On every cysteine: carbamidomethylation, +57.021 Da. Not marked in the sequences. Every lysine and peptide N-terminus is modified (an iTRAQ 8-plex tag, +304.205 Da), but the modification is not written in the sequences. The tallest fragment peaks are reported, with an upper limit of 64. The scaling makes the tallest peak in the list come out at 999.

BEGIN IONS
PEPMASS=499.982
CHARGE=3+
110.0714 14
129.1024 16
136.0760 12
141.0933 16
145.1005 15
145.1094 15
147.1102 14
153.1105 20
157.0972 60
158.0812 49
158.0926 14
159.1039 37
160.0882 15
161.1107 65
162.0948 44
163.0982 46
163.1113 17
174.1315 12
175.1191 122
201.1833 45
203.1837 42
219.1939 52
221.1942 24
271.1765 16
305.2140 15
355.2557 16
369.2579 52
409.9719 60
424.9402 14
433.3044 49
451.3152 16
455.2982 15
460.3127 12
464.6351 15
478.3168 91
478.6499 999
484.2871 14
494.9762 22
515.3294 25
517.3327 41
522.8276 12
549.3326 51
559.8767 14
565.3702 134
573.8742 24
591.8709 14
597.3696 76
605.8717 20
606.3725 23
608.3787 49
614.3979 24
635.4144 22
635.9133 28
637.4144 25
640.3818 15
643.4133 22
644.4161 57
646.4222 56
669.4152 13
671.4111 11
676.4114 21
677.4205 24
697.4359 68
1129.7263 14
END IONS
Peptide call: not identified

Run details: The material is from Phaeodactylum tricornutum. Recorded for this sample: material: cells; fraction: fraction 4. These spectra were measured on LTQ Orbitrap Velos.